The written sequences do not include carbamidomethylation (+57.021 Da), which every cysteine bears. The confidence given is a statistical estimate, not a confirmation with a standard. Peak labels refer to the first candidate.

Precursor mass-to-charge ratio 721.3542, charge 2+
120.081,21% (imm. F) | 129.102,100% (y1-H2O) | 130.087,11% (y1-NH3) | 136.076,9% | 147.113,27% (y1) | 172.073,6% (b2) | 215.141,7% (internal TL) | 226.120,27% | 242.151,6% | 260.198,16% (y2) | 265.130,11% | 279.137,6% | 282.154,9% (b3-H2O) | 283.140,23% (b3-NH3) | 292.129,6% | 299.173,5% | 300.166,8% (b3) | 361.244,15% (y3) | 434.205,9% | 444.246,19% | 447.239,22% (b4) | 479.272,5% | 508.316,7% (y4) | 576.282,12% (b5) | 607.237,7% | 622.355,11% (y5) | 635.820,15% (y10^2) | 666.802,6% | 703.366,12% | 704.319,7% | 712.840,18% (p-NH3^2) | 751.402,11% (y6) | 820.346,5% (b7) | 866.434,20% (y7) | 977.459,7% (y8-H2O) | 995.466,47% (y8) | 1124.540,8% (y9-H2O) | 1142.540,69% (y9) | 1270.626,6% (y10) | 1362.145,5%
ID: GNKFEDENFTLK
ID confidence: secure, 99%
Molecular formula: C64H96N16O22 | Monoisotopic mass: 1440.6885 Da | Error: +3.7 ppm | Protein match: Peptidyl-prolyl cis-trans isomerase (ppiab, Q6PC53) | Residues the ladder does not order: G1-N2

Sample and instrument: The sample under study is from Danio rerio. Tissue lysis in NP-40 buffer, reduction/alkylation, protein aggregation capture on magnetic beads, trypsin/LysC digestion, C18 desalting; nanoLC 50 cm C18, 195 min gradient, Orbitrap Exploris 480 DDA Top15 HCD. Experimental condition: material: gut; genotype: wild type. The digesting enzyme was trypsin. The measurements used Orbitrap Exploris 480 as the mass spectrometer and HCD for fragmentation.